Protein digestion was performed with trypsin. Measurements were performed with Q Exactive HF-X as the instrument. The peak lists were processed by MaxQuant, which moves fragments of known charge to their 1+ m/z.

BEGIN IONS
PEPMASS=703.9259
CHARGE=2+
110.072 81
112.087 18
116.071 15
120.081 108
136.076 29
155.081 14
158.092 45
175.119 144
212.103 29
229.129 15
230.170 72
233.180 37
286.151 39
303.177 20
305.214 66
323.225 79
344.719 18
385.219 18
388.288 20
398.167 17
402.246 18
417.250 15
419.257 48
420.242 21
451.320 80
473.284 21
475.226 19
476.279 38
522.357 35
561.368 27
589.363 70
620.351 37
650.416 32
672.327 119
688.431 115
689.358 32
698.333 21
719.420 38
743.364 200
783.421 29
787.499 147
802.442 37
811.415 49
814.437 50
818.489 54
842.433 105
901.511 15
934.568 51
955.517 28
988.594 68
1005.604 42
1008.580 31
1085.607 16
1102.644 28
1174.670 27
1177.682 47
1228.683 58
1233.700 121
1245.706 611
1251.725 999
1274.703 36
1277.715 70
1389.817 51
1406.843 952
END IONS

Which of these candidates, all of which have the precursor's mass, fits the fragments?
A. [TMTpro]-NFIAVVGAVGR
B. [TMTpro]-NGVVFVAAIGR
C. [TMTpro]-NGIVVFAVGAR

Answer: C
Matched b and y ion counts: 5 for A, 4 for B and 15 for C.

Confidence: 0.99
Peaks accounted for: prec = 1406.843, b5 = 787.499, y1 = 175.119, b4 = 688.431, immonium F = 120.081, b3 = 589.363, y10 = 988.594, cleaved tag = 305.214, y8 = 818.489, b6 = 934.568, b1 = 419.257, y1-NH3 = 158.092, b7 = 1005.604, y3-NH3 = 286.151, b2 = 476.279, y7 = 719.420, y6 = 620.351, a3 = 561.368, y5 = 473.284, y3 = 303.177, y4-NH3 = 385.219, immonium R-NH3 = 112.087, y4 = 402.246, internal-VVFA = 417.250, y2-NH3 = 229.129